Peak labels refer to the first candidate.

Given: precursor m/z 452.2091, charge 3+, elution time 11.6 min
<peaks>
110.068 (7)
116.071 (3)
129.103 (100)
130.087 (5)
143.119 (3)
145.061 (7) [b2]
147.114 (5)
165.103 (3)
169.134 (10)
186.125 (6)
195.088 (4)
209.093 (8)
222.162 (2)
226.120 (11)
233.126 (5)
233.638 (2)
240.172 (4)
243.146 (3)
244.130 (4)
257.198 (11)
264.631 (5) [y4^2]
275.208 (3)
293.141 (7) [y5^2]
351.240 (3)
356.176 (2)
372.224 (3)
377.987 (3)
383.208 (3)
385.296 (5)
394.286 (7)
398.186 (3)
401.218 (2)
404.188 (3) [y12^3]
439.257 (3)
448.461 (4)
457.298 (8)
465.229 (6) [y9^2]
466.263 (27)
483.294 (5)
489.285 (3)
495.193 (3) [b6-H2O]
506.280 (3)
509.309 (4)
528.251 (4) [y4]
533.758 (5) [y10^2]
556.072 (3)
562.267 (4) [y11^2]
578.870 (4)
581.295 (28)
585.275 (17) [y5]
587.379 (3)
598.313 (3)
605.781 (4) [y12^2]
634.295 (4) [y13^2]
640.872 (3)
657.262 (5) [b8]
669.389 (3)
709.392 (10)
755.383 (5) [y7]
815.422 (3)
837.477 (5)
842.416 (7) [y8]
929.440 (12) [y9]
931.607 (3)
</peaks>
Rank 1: SGSGHSSGLGHRES (high)
Mods: none; Molecular formula: C52H83N21O22; Matched intensity: 22%; Cleavages seen: 10 of 13; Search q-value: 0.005; Protein: Hornerin (HRNR, Q86YZ3); Protein's organism: Homo sapiens; Residues the ladder does not order: H11-S14

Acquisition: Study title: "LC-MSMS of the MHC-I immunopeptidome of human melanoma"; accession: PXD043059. The material is from Homo sapiens. Recorded for this sample: extract: MHC class I immunoprecipitated peptides. Digestion enzyme: none used. Spectrometer: orbitrap.